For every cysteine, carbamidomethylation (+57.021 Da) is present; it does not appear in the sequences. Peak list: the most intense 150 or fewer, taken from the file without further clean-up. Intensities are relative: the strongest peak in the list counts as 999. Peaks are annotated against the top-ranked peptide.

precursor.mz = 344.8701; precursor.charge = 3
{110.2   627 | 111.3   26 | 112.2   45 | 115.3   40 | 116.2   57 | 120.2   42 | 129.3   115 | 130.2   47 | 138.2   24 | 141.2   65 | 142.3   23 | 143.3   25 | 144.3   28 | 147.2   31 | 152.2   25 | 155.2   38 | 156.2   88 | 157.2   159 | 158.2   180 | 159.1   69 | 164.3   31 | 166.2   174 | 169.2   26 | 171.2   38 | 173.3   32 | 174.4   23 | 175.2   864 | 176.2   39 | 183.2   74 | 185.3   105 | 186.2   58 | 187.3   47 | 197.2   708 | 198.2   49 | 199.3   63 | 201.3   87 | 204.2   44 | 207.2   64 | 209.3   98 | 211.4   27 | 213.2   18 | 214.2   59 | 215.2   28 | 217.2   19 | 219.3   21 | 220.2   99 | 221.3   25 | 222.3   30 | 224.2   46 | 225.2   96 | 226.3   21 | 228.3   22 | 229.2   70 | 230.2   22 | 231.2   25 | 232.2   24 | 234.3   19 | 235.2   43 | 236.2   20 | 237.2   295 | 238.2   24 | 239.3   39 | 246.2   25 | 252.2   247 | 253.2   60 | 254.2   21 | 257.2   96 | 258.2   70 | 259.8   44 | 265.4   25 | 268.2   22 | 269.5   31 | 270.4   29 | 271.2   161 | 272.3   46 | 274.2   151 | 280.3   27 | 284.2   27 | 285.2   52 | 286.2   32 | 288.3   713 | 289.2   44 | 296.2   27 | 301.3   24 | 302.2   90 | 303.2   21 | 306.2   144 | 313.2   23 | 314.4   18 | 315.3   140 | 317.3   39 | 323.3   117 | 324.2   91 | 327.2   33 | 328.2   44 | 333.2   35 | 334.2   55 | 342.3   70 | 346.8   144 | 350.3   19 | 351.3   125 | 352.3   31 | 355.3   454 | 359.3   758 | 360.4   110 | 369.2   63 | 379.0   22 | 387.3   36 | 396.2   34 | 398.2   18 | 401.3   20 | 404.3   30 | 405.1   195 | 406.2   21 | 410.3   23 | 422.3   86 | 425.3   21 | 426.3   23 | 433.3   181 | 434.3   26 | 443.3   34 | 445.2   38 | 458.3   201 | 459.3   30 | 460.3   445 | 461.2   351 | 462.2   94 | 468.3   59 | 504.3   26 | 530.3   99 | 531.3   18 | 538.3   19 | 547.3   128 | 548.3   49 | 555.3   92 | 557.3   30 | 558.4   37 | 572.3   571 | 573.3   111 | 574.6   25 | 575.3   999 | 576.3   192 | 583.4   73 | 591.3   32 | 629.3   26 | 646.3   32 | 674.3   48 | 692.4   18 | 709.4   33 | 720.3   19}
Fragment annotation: 175.2 = y1, 288.3 = y2, 359.3 = y3, 458.3 = y4, 572.3 = y5, 355.3 = y6++, 225.2 = b2, 575.3 = b5, 271.2 = y2-NH3, 306.2 = b3-H2O, 197.2 = a2, 110.2 = immonium H, 360.4 = y3 isotope, 459.3 = y4 isotope, 573.3 = y5 isotope, 576.3 = b5 isotope
Best match: (pyro)-ELVHNVALR (confidence 85%)
Mods: cyclisation to pyroglutamate on the N-terminus; Monoisotopic mass: 1031.5876 Da; Intensity explained: 46%; Bonds covered: 7 of 8; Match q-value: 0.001

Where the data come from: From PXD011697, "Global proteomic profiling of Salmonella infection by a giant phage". The material is from Salmonella phage SPN3US. Recorded for this sample: material: cells; medium: M9CA medium with glucose. Protein cleavage by trypsin. Spectrometer: Orbitrap Fusion Lumos. Fragment tolerance: 0.5 m/z.